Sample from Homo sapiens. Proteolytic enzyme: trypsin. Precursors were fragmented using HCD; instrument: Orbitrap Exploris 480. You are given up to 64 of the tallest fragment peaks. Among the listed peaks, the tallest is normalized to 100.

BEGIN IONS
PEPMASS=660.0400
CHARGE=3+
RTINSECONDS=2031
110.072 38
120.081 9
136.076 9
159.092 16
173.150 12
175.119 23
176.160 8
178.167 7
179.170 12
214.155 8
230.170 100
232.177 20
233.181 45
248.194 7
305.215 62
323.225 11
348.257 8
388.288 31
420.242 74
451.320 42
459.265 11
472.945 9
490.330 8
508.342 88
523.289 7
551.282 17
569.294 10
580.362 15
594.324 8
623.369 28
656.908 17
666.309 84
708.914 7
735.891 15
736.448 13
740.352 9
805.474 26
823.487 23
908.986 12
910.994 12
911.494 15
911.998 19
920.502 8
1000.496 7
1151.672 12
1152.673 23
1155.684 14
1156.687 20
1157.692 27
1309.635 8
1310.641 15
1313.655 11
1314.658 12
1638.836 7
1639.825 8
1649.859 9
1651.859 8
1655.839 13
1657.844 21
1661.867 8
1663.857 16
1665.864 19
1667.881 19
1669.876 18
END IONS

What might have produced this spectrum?
(tmtpro)-DMN(deam)GK(tmtpro)SLDGK(tmtpro)
Est. probability: 0.99

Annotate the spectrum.
  305.22 tag ion
  420.24 b1
  451.32 y1
  490.33 y2-18
  508.34 y2
  523.29 a2
  551.28 b2
  623.37 y3
  656.91 y7(2+)
  666.31 b3
  735.89 b8(2+)
  736.45 y4
  805.47 y5-18
  823.49 y5

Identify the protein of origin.
RNA-binding motif protein, X chromosome (RBMX, P38159), residues 68 to 77 (not unique: other genes encoding it, 2).

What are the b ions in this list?
b1, b2, b3 and b8.

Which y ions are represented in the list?
y1, y2, y3, y4, y5 and y7.